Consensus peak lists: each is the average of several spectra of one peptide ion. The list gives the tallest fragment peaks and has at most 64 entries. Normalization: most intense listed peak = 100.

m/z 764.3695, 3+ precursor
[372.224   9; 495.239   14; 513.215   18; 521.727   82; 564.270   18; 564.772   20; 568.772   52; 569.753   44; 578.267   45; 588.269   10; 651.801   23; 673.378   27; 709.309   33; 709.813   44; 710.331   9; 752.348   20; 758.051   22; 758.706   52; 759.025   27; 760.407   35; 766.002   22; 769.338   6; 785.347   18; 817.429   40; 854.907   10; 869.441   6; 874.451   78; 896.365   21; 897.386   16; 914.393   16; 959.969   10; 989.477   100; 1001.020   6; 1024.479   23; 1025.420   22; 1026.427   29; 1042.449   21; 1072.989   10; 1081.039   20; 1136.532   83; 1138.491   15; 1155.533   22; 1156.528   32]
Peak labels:
  989.48 y10
  1136.53 y11
  521.73 b9++
  874.45 y9
  568.77 y11++
  578.27 b10++
  709.81 b12++ iso1
  569.75 b10-NH3++
  817.43 y8
  760.41 y7
  709.31 b12++
  673.38 y6
  651.80 b11++
  1155.53 b10
  1025.42 b9-NH3
  1042.45 b9
  896.37 b8-NH3
  785.35 b7
  513.22 b9-NH3++
  1138.49 b10-NH3
  495.24 y10++
  854.91 y16++
  1072.99 b20++
Proposed peptides:
* QGLFHSDQELFN(deam)GGSQDALVK, probability 0.99
Modifications: deamidation on N12
Elemental formula: C100H151N27O35
Calculated monoisotopic mass: 2290.0866 Da
Cleavages seen: 10 of 20
Residues whose order the peaks leave open: Q1-H5, S6-D7, Q8-E9, Q16-V20

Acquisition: The biological material was derived from Zea mays. The technique used to fragment the peptides was CID.